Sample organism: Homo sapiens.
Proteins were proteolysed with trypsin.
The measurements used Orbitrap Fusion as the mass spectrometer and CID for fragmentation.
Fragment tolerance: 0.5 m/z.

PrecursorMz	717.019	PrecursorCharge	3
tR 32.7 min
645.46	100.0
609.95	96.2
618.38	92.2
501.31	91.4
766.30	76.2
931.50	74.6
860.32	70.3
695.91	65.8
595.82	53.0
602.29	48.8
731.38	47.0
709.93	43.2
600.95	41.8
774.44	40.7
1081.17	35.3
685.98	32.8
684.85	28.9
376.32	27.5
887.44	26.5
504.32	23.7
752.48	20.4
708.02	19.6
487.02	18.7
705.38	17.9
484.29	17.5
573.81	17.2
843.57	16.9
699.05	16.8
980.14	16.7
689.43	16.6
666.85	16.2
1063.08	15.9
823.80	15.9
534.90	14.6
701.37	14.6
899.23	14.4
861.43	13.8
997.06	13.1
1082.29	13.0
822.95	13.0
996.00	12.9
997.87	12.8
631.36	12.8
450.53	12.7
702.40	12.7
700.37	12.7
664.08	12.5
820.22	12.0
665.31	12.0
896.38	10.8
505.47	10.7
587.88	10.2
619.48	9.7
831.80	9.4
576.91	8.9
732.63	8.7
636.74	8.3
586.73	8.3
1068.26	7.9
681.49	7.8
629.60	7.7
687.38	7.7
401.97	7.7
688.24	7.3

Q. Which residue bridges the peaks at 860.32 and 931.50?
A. The difference is 71.18, which corresponds to alanine (A), residue mass 71.04.

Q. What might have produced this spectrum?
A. [TMT6plex]-QEDSMC[Carbamidomethyl]THAEINQK[TMT6plex]
Reliability: confident, 99%

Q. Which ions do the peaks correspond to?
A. y1 376.32, y2 504.32, y2 13C 505.47, y7^2+ 534.90, b8-H2O^2+ 600.95, b3 602.29, b8^2+ 609.95, y3 618.38, y3 13C 619.48, b9^2+ 645.46, b4 689.43, b10^2+ 709.93, y4 731.38, b11^2+ 766.30, y11^2+ 774.44, y12^2+ 831.80, y5 860.32, y5 13C 861.43, b13^2+ or y13-H2O^2+ 887.44, y13^2+ 896.38, y6 931.50

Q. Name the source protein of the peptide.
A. Constitutive coactivator of peroxisome proliferator-activated receptor gamma (FAM120B, Q96EK7), residues 518 to 531.

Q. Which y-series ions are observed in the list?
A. y1, y2, y3, y4, y5, y6, y7, y11, y12 and y13.